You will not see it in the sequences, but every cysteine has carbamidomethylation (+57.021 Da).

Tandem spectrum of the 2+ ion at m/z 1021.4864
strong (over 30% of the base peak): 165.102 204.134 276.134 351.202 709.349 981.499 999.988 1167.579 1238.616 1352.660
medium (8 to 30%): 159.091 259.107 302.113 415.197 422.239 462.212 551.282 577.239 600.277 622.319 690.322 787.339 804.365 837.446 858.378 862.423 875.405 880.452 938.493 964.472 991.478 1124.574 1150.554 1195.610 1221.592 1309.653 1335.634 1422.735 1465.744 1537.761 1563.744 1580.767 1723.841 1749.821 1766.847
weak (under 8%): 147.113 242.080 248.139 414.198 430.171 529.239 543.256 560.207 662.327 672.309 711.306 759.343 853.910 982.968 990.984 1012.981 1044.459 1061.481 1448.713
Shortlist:
1. FQWDLNAWTK[+43.0058]SAEAFGK - good
Elemental formula: C95H132N24O27
Theoretical neutral mass: 2040.9694 Da
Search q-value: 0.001
Source protein: Transcription intermediary factor 1-beta (TRIM28, Q13263)
Measured neutral mass: 2040.958 Da
Fragment matches: 147.113 y1+; 159.091 Imm-W; 204.134 y2+; 248.139 a2+; 259.107 b2-NH3+; 276.134 b2+; 302.113 internal WD; 351.202 y3+; 414.198 internal DLNA; 415.197 internal WDL; 422.239 y4+; 430.171 internal QWD; 462.212 b3+; 529.239 internal WDLN; 543.256 internal QWDL; 551.282 y5+; 577.239 b4+; 622.319 y6+; 662.327 a5+; 672.309 b5-H2O+; 690.322 b5+; 709.349 y7+; 787.339 b6-NH3+; 804.365 b6+; 858.378 b7-NH3+; 875.405 b7+; 880.452 y8+; 964.472 y9-NH3+; 981.499 y9+; 1012.981 precursor-NH3++; 1044.459 b8-NH3+; 1061.481 b8+; 1150.554 y10-NH3+; 1167.579 y10+; 1221.592 y11-NH3+; 1238.616 y11+; 1335.634 y12-NH3+; 1352.660 y12+; 1448.713 y13-NH3+; 1465.744 y13+; 1563.744 y14-NH3+; 1580.767 y14+; 1749.821 y15-NH3+; 1766.847 y15+

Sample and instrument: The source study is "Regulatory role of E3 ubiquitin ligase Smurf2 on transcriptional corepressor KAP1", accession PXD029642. Organism of origin: Homo sapiens. Recorded for this sample: strain: HEK293T; material: cells; genotype: FLAG-KAP1 overexpression. Protease used: trypsin. The instrument was Q Exactive, and the fragmentation method was HCD.